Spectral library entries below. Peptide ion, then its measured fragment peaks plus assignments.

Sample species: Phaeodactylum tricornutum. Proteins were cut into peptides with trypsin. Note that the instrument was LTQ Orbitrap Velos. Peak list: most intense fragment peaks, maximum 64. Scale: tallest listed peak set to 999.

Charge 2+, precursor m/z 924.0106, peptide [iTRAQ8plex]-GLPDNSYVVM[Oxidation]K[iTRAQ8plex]
136.075 (148) (imm(Y))
139.087 (90)
141.094 (71)
143.101 (93)
145.108 (115)
147.109 (79)
149.116 (90)
157.097 (57)
158.080 (39)
159.104 (58)
161.110 (102)
163.098 (33)
163.110 (36)
165.118 (41)
175.120 (40)
201.183 (423)
203.183 (142)
205.190 (142)
213.086 (42) (internal PD)
219.194 (218)
221.194 (70)
223.201 (91)
305.208 (128) (whole tag)
316.169 (46)
327.128 (75) (internal PDN)
361.227 (57)
362.231 (999) (b1)
396.148 (48)
414.160 (66) (internal PDNS)
435.737 (34)
444.739 (46)
446.317 (38)
447.320 (550) (a2)
451.314 (226) (y1)
474.316 (39)
475.315 (658) (b2)
531.221 (46)
534.354 (207) (y2-CH4SO)
549.230 (60)
559.214 (70)
577.223 (95) (internal PDNSY)
598.346 (74) (y2)
633.420 (181) (y3-CH4SO)
659.260 (39)
676.288 (70) (internal PDNSYV)
687.395 (140) (b4)
697.414 (56) (y3)
732.484 (71) (y4-CH4SO)
801.436 (82) (b5)
870.457 (66) (b6-H2O)
888.469 (127) (b6)
889.461 (42)
895.542 (41)
1004.502 (45)
1023.533 (98) (a7)
1033.521 (61) (b7-H2O)
1051.536 (149) (b7)
1122.610 (52)
1150.600 (133) (b8)
1221.676 (41) (a9)
1249.657 (49) (b9)
1308.708 (94) (y9-CH4SO)
1478.815 (66)
1479.813 (69)
ID confidence: 0.99

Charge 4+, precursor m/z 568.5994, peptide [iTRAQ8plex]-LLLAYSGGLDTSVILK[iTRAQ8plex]
136.076 (494) (imm(Y))
143.101 (31)
185.165 (30)
199.180 (68) (internal LL-CO)
201.184 (28)
203.183 (41)
207.112 (27)
219.194 (113)
221.195 (47)
227.175 (37) (internal LL)
228.135 (27) (internal GGL)
259.094 (33)
268.092 (27)
282.703 (116) (y2 2+)
305.209 (76) (whole tag)
322.735 (163)
323.229 (39)
343.162 (51) (internal GGLD)
358.253 (149)
417.294 (26)
418.293 (294) (b1)
430.191 (69)
439.786 (33)
444.206 (34)
450.314 (59)
451.315 (999) (y1)
464.261 (29)
483.304 (47)
503.380 (30) (a2)
512.988 (28)
513.227 (34)
522.355 (60)
531.246 (32)
531.377 (519) (b2)
540.318 (63)
550.384 (34)
564.399 (858) (y2)
596.864 (43)
600.264 (35)
616.462 (33) (a3)
644.461 (511) (b3)
645.875 (27)
654.385 (37)
677.482 (462) (y3)
696.399 (50)
704.904 (46)
715.499 (631) (b4)
721.399 (47)
730.402 (54)
734.412 (28)
739.415 (72)
739.905 (35)
745.313 (28)
776.549 (97) (y4)
779.437 (27)
863.579 (85) (y5)
878.563 (150) (b5)
896.570 (27)
964.629 (41) (y6)
965.606 (61)
1079.644 (157) (b8)
1192.732 (51)
1477.816 (29) (b12-H2O)
1478.815 (31) (b12-H2O isotope)
ID confidence: 0.99

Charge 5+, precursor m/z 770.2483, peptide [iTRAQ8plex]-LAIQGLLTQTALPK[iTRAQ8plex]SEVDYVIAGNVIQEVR
136.076 (284) (imm(Y))
175.119 (214) (y1)
183.055 (96)
219.194 (190)
221.193 (152)
230.115 (147) (internal TQ)
259.095 (135)
274.188 (108) (y2)
305.208 (162)
344.180 (223)
365.737 (116)
394.250 (424)
403.230 (121) (y3)
418.294 (111) (b1)
450.792 (342)
451.319 (223)
489.329 (327) (b2)
507.332 (175)
522.354 (96)
531.289 (440) (y4)
548.369 (119)
548.851 (115)
557.859 (280)
562.300 (96)
602.413 (280) (b3)
612.336 (160)
644.371 (920) (y5)
663.406 (350)
672.411 (302)
698.923 (503)
728.897 (114)
729.127 (122)
730.474 (177) (b4)
743.446 (203) (y6)
752.416 (103)
764.476 (111)
766.413 (101)
787.490 (648) (b5)
788.474 (130)
823.826 (100)
838.966 (117)
845.485 (98)
857.481 (369) (y7)
878.172 (190)
897.498 (114)
900.580 (657) (b6)
911.202 (102)
911.535 (277)
914.505 (999) (y8)
960.531 (138) (internal PK[iTRAQ8plex]SEVD)
968.505 (120) (y9-NH3)
985.542 (703) (y9)
988.451 (98)
1013.665 (242) (b7)
1081.576 (112)
1082.559 (96)
1098.623 (381) (y10)
1123.585 (188)
1160.645 (177) (y18 2+)
1222.663 (114)
1223.625 (104)
1244.735 (145)
1325.766 (109) (b19 2+)
1335.749 (113)
ID confidence: 0.99

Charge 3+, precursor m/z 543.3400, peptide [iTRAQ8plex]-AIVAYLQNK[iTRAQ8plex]
101.071 (70) (imm(Q))
136.076 (689) (imm(Y))
145.108 (29)
161.110 (26)
219.194 (76)
221.194 (28)
223.201 (26)
242.150 (89) (internal LQ)
249.160 (42) (internal YL-CO)
257.094 (49)
277.155 (41) (internal YL)
283.185 (33) (y2 2+)
294.703 (167)
305.211 (95) (whole tag)
330.222 (516)
338.206 (129)
338.698 (95) (y3-NH3 2+)
347.213 (158) (y3 2+)
376.247 (77) (b1)
395.239 (71) (y4-NH3 2+)
403.754 (107) (y4 2+)
405.214 (25) (internal YLQ)
411.754 (282)
451.315 (384) (y1)
452.279 (38)
468.297 (77)
476.771 (30) (y5-NH3 2+)
485.289 (46) (y5 2+)
489.331 (252) (b2)
508.336 (76)
536.646 (34)
537.341 (28)
537.670 (35)
548.325 (52) (y2-NH3)
562.341 (30)
564.350 (42)
565.359 (745) (y2)
588.400 (343) (b3)
607.410 (26)
611.375 (24)
611.878 (29)
624.296 (25)
658.441 (51)
659.436 (999) (b4)
662.402 (37)
675.402 (61) (y3-H2O)
676.390 (350) (y3-NH3)
692.413 (31)
693.416 (592) (y3)
700.420 (30)
704.394 (30)
781.958 (36)
789.478 (49) (y4-NH3)
794.504 (41) (a5)
806.501 (185) (y4)
807.492 (37)
821.497 (51)
822.501 (906) (b5)
913.466 (37)
935.585 (211) (b6)
952.527 (24) (y5-NH3)
969.567 (67) (y5)
1040.598 (33) (y6)
1063.638 (40) (b7)
ID confidence: 0.99

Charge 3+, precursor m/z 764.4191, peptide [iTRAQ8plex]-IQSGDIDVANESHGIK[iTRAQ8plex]
110.071 (446) (imm(H))
139.086 (106)
141.095 (135)
143.100 (147)
145.109 (204)
147.110 (188)
149.116 (96)
159.104 (124)
161.110 (156)
201.184 (305)
203.183 (200)
205.190 (99)
219.194 (437)
221.194 (276)
223.201 (183)
225.099 (93) (internal SH)
305.209 (341) (whole tag)
373.187 (130)
379.743 (447) (y4 2+)
389.183 (102)
404.276 (216)
418.293 (635) (b1)
423.259 (215) (y5 2+)
451.315 (712) (y1)
503.345 (107)
517.273 (139)
544.801 (126) (y7 2+)
546.351 (330) (b2)
562.295 (105)
564.401 (202) (y2)
580.322 (183) (y8 2+)
621.420 (999) (y3)
629.854 (218) (y9 2+)
633.384 (113) (b3)
650.414 (94)
742.748 (155)
743.907 (109) (y11 2+)
758.491 (306) (y4)
758.745 (289) (precursor-NH3 3+)
759.395 (115)
805.430 (431) (b5)
835.908 (90) (b13 2+)
845.511 (322) (y5)
864.428 (187) (b14 2+)
873.449 (96) (y14 2+)
918.513 (151) (b6)
920.960 (92) (b15 2+)
928.965 (193) (y15-NH3 2+)
937.472 (111) (y15 2+)
937.988 (92)
974.547 (139) (y6)
994.022 (384)
1032.548 (90)
1033.545 (858) (b7)
1065.052 (86)
1066.056 (88)
1074.074 (92)
1088.595 (232) (y7)
1132.615 (317) (b8)
1159.628 (243) (y8)
1203.648 (218) (b9)
1317.702 (87) (b10)
1446.740 (100) (b11)
1533.761 (118) (b12)
ID confidence: 0.99

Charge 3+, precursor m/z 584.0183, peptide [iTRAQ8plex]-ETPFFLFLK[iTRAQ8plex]
143.101 (40)
143.108 (30)
145.109 (66)
147.109 (30)
149.116 (25)
157.097 (25)
161.111 (25)
201.184 (144)
203.184 (41)
205.190 (41)
215.121 (26)
217.133 (63) (internal PF-CO)
219.194 (211)
221.194 (66)
223.200 (58)
233.131 (25)
233.165 (225) (internal FL-CO)
245.128 (40) (internal PF)
261.160 (115) (internal FL)
282.704 (36) (y2 2+)
294.667 (47)
295.145 (32) (internal FF)
302.681 (37)
305.210 (107) (whole tag)
307.675 (102)
316.680 (131)
346.216 (35)
388.282 (23)
390.213 (61)
418.293 (118)
434.253 (219) (b1)
450.314 (52)
451.316 (999) (y1)
463.750 (55)
480.324 (22)
491.275 (57)
507.307 (25) (a2)
517.289 (168) (b2-H2O)
531.377 (83)
534.300 (24)
535.300 (485) (b2)
563.399 (36)
564.399 (689) (y2)
566.382 (35)
588.324 (30)
630.447 (44)
631.357 (25)
632.352 (24) (b3)
710.463 (36)
711.468 (506) (y3)
751.426 (145) (a4)
778.415 (50)
779.421 (932) (b4)
824.552 (123) (y4)
851.494 (32)
852.492 (38)
898.495 (203) (a5)
907.518 (30)
925.498 (46)
926.489 (794) (b5)
971.608 (36)
1011.574 (43) (a6)
1039.573 (323) (b6)
1186.643 (63) (b7)
ID confidence: 0.99